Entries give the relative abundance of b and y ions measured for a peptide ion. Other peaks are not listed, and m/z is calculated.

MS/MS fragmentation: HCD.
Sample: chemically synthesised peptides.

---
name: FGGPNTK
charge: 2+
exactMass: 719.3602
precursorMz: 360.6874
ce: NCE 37
data:
- [147.113, 100, "y1"]
- [205.097, 39, "b2"]
- [248.160, 70, "y2"]
- [362.203, 29, "y3"]
- [459.256, 58, "y4"]
- [516.278, 37, "y5"]
- [573.299, 92, "y6"]

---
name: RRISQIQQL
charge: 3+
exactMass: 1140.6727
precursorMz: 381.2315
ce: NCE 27
data:
- [132.102, 15, "y1"]
- [157.108, 1, "b2²⁺"]
- [257.166, 1, "b4²⁺"]
- [260.160, 2, "y2"]
- [313.210, 1, "b2"]
- [321.196, 46, "b5²⁺"]
- [377.738, 71, "b6²⁺"]
- [441.767, 100, "b7²⁺"]
- [505.796, 29, "b8²⁺"]
- [513.326, 1, "b4"]
- [641.384, 4, "b5"]
- [754.468, 3, "b6"]
- [882.527, 2, "b7"]

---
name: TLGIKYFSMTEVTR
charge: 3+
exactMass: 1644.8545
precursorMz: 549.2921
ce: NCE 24
data:
- [175.119, 1, "y1"]
- [215.139, 22, "b2"]
- [272.160, 2, "b3"]
- [276.167, 4, "y2"]
- [303.166, 6, "y5²⁺"]
- [368.687, 4, "y6²⁺"]
- [375.235, 13, "y3"]
- [385.245, 1, "b4"]
- [455.755, 1, "b8²⁺"]
- [504.278, 20, "y4"]
- [521.276, 3, "b9²⁺"]
- [571.799, 1, "b10²⁺"]
- [605.325, 37, "y5"]
- [631.316, 15, "y10²⁺"]
- [676.403, 1, "b6"]
- [687.858, 1, "y11²⁺"]
- [716.369, 100, "y12²⁺"]
- [736.366, 9, "y6"]
- [736.379, 9, "b13²⁺"]
- [772.911, 5, "y13²⁺"]
- [823.398, 6, "y7"]
- [910.503, 14, "b8"]
- [970.466, 7, "y8"]
- [1041.544, 5, "b9"]
- [1133.530, 8, "y9"]

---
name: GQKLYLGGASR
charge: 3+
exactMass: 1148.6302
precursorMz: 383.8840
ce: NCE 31
data:
- [167.098, 3, "y3²⁺"]
- [175.119, 13, "y1"]
- [186.087, 7, "b2"]
- [195.608, 3, "y4²⁺"]
- [262.151, 14, "y2"]
- [333.188, 10, "y3"]
- [390.210, 24, "y4"]
- [427.266, 10, "b4"]
- [447.231, 100, "y5"]
- [560.315, 12, "y6"]
- [590.330, 19, "b5"]
- [723.378, 4, "y7"]

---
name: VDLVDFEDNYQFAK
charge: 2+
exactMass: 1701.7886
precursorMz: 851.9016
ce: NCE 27
data:
- [147.113, 5, "y1"]
- [215.103, 18, "b2"]
- [218.150, 8, "y2"]
- [328.187, 83, "b3"]
- [365.218, 13, "y3"]
- [427.255, 11, "b4"]
- [443.209, 6, "y7²⁺"]
- [493.277, 8, "y4"]
- [542.282, 7, "b5"]
- [581.264, 1, "y9²⁺"]
- [638.778, 1, "y10²⁺"]
- [656.340, 6, "y5"]
- [688.312, 2, "y11²⁺"]
- [689.350, 3, "b6"]
- [744.854, 3, "y12²⁺"]
- [770.383, 9, "y6"]
- [818.393, 2, "b7"]
- [885.410, 22, "y7"]
- [933.420, 1, "b8"]
- [1014.453, 33, "y8"]
- [1047.463, 1, "b9"]
- [1161.521, 35, "y9"]
- [1210.526, 2, "b10"]
- [1276.548, 100, "y10"]
- [1338.585, 1, "b11"]
- [1375.616, 25, "y11"]
- [1485.653, 1, "b12"]
- [1488.701, 4, "y12"]
- [1603.728, 2, "y13"]

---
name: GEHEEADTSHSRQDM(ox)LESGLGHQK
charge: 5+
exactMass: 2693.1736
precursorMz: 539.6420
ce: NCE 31
data:
- [147.113, 42, "y1"]
- [187.071, 14, "b2"]
- [206.619, 10, "y3²⁺"]
- [275.171, 18, "y2"]
- [291.672, 10, "y5²⁺"]
- [324.130, 22, "b3"]
- [363.698, 17, "y7²⁺"]
- [412.230, 18, "y3"]
- [453.173, 12, "b4"]
- [469.252, 100, "y4"]
- [534.595, 26, "y14³⁺"]
- [558.279, 8, "y10²⁺"]
- [576.229, 41, "b15³⁺"]
- [580.281, 41, "y15³⁺"]
- [582.215, 30, "b5"]
- [582.336, 15, "y5"]
- [609.292, 19, "y16³⁺"]
- [613.924, 39, "b16³⁺"]
- [639.357, 29, "y6"]
- [656.938, 23, "b17³⁺"]
- [681.317, 15, "y18³⁺"]
- [685.948, 15, "b18³⁺"]
- [704.956, 16, "b19³⁺"]
- [726.389, 38, "y7"]
- [768.279, 32, "b7"]
- [790.322, 10, "b14²⁺"]
- [863.840, 13, "b15²⁺"]

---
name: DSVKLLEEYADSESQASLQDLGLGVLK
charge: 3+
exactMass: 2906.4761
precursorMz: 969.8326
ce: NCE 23
data:
- [147.113, 27, "y1"]
- [260.197, 57, "y2"]
- [302.135, 7, "b3"]
- [359.265, 22, "y3"]
- [416.287, 67, "y4"]
- [430.230, 5, "b4"]
- [471.785, 12, "y9²⁺"]
- [528.327, 7, "y10²⁺"]
- [529.371, 10, "y5"]
- [539.277, 8, "b9²⁺"]
- [543.314, 18, "b5"]
- [574.795, 7, "b10²⁺"]
- [586.392, 88, "y6"]
- [632.309, 19, "b11²⁺"]
- [656.398, 33, "b6"]
- [671.390, 14, "y13²⁺"]
- [675.825, 9, "b12²⁺"]
- [699.476, 26, "y7"]
- [714.906, 17, "y14²⁺"]
- [779.428, 9, "y15²⁺"]
- [783.862, 10, "b14²⁺"]
- [814.503, 69, "y8"]
- [847.891, 13, "b15²⁺"]
- [880.457, 11, "y17²⁺"]
- [914.483, 43, "b8"]
- [926.926, 17, "b17²⁺"]
- [942.562, 100, "y9"]
- [1077.546, 25, "b9"]
- [1142.678, 97, "y11"]
- [1148.583, 29, "b10"]
- [1213.715, 56, "y12"]
- [1263.610, 19, "b11"]
- [1341.774, 14, "y13"]
- [1428.806, 16, "y14"]
- [1479.685, 15, "b13"]